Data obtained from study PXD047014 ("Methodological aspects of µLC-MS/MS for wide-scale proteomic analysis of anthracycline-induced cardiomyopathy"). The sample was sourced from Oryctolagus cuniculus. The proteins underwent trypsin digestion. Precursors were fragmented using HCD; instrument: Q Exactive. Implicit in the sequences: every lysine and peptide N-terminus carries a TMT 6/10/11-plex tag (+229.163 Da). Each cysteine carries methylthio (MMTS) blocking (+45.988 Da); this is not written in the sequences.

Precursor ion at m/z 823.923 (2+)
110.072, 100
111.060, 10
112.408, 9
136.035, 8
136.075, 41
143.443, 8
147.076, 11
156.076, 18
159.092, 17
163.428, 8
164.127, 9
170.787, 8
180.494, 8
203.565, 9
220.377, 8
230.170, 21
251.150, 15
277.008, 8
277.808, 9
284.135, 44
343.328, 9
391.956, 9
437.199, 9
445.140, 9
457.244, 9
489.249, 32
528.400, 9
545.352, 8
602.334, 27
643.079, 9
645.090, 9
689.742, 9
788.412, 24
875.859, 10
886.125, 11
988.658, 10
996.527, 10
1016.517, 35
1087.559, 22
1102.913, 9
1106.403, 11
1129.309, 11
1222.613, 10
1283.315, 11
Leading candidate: SGDIWLDAYLHQ (almost certain)
Modifications: only the fixed ones
Chemical formula: C73[13C]4H112N17[15N]O22
Calculated mass: 1645.8303 Da
Matched intensity: 56%
Bond coverage: 7 of 11
Source protein: Fatty acid desaturase 3 (FADS3, G1TU85)
Location: 438-449
Organism: Oryctolagus cuniculus
Precursor neutral mass: 1645.831 Da
Order not fixed by the main ion series: S1-D3, L6-D7, Y9-L10
Matched peaks:
m/z 110.072: Imm-H
m/z 136.075: Imm-Y
m/z 147.076: y1
m/z 159.092: Imm-W
m/z 230.170: intact tag
m/z 251.150: internal-LH
m/z 284.135: y2
m/z 489.249: b3
m/z 602.334: b4
m/z 788.412: b5
m/z 1016.517: b7
m/z 1087.559: b8